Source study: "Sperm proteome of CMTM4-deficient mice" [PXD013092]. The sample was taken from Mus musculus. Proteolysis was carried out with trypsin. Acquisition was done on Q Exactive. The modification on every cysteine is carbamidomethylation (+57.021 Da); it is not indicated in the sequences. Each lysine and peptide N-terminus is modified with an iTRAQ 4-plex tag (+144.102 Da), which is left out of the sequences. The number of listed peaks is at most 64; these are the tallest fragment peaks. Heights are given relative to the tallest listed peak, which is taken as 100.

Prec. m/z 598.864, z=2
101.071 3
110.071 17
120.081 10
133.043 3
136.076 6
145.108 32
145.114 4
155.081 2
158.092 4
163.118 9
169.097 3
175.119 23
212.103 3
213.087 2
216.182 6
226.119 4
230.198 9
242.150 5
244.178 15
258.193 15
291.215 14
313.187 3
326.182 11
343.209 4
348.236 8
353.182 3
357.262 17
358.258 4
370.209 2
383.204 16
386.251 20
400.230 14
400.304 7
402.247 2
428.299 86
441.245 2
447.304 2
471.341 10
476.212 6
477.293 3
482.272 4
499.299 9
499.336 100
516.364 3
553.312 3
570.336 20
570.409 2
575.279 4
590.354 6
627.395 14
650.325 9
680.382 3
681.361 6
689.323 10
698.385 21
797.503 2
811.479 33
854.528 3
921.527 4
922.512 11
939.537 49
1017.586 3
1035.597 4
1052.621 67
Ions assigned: y_1 = 175.119, y_3 = 343.209, y_4 = 400.230, y_5 = 499.299, y_6 = 570.336, y_8 = 811.479, y_9 = 939.537, b_1 = 258.193, b_2 = 386.251, b_3 = 499.336, b_4 = 627.395, b_6 = 797.503, b_7 = 854.528, y_1-NH3 = 158.092, y_3-NH3 = 326.182, y_4-NH3 = 383.204, y_5-NH3 = 482.272, y_6-NH3 = 553.312, y_9-NH3 = 922.512, a_1 = 230.198, a_2 = 358.258, a_3 = 471.341, prec-NH3++ = 590.354, internal-GP = 155.081, internal-PA = 169.097, internal-GPA = 226.119, internal-QL = 242.150, internal-LQA = 313.187, internal-QLQ = 370.209, internal-QLQA = 441.245, immonium Q = 101.071, intact tag = 145.108
Sequences that fit:
1. LQLQAVGPAR | high
PTMs: only the fixed ones | Chemical formula: C50[13C]3H93N16[15N]O14 | Monoisotopic mass: 1195.7159 Da | Share of listed intensity explained: 55% | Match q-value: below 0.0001 | Protein: Mitochondrial basic amino acids transporter (Slc25a29, Q8BL03) | Taxon: Mus musculus | Precursor neutral mass: 1195.713 Da | Order taken from the database: P8-A9